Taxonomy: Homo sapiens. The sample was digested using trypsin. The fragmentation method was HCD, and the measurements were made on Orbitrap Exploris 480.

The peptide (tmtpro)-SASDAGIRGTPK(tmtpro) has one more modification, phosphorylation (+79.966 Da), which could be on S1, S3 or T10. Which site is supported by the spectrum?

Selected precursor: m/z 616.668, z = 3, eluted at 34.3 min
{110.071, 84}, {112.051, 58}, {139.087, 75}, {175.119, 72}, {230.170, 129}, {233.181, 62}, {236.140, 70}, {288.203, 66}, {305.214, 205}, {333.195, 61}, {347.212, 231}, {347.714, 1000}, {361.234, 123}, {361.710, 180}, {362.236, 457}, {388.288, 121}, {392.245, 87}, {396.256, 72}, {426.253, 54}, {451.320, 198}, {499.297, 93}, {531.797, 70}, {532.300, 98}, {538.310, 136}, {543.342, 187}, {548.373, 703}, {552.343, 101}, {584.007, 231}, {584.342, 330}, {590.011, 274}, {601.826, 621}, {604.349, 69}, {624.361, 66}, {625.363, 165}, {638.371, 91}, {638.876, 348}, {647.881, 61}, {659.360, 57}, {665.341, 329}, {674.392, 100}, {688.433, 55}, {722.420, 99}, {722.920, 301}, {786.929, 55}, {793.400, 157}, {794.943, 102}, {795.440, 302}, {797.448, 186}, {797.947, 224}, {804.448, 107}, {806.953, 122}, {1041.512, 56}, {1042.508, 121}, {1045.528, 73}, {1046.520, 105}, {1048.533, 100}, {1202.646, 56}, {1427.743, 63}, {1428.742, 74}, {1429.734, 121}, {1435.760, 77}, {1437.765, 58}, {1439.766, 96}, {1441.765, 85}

When tested against b8^2 at 531.797, b4 at 665.341 and b6 at 793.400, the placement at T10 holds and the placement at S3 does not. The observation of b1 at 392.245, b4 at 665.341 and b6 at 793.400 is consistent with T10 and inconsistent with S1. The site is T10, and the peptide is written (tmtpro)-SASDAGIRGT(ph)PK(tmtpro).

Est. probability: 0.99
Identified fragments: 305.214 (cleaved tag), 392.245 (b1), 451.320 (y1), 531.797 (b8^2), 532.300 (b3-H2O), 543.342 (y8-H3PO4^2), 548.373 (y2), 584.007 (p-H3PO4^3), 584.342 (p-H3PO4^3 isotope), 601.826 (b10-H3PO4^2), 665.341 (b4), 688.433 (y4-H3PO4), 793.400 (b6), 1202.646 (b10-H3PO4)